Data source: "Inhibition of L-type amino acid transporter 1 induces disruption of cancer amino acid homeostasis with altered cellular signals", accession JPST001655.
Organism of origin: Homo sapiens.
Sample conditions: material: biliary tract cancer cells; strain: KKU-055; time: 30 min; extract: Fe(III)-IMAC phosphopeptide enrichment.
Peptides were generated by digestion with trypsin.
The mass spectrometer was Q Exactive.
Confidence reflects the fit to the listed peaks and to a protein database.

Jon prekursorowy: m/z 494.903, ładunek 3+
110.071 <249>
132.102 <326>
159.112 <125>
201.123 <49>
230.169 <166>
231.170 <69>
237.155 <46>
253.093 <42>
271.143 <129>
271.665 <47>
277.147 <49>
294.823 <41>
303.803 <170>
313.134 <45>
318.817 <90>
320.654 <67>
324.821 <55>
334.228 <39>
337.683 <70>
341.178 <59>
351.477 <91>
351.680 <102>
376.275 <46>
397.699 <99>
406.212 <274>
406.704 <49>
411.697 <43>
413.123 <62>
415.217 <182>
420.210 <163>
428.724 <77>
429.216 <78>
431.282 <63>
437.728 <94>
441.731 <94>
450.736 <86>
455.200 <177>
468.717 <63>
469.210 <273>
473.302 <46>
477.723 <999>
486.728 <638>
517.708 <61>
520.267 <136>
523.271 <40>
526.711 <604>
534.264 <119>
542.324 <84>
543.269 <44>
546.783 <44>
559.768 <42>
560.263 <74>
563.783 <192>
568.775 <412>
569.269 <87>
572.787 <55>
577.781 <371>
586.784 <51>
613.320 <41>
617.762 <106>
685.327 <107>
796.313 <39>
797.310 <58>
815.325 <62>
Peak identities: {"132.102": "y1 +L", "231.170": "y2 +V", "431.282": "y4 +LS", "473.302": "b2 +[TMT6plex]-SR", "237.155": "b2^2", "320.654": "b3^2 +S[Phospho]", "526.711": "b6^2 +C[Carbamidomethyl]HD", "542.324": "b3-H3PO4", "271.665": "b3-H3PO4^2", "351.680": "b4-H3PO4^2", "420.210": "b5-H3PO4^2", "477.723": "b6-H3PO4^2", "517.708": "b6-H2O^2", "534.264": "b7-H3PO4^2", "577.781": "b8-H3PO4^2", "617.762": "b8-H2O^2", "201.123": "internal LS", "253.093": "internal HD", "413.123": "internal C[Carbamidomethyl]HD", "415.217": "internal DLSV", "110.071": "Imm-H", "230.169": "cleaved tag"}
Top candidate: [TMT6plex]-SRS[Phospho]C[Carbamidomethyl]HDLSVL
Estimated confidence: 0.95
Mods: a TMT 6/10/11-plex tag on the N-terminus, phosphorylation on S3 and carbamidomethylation on C4; Elemental formula: C55[13C]4H101N17[15N]O22PS; Monoisotopic mass: 1481.6901 Da; Explained intensity: 47%; Observed mass: 1481.687 Da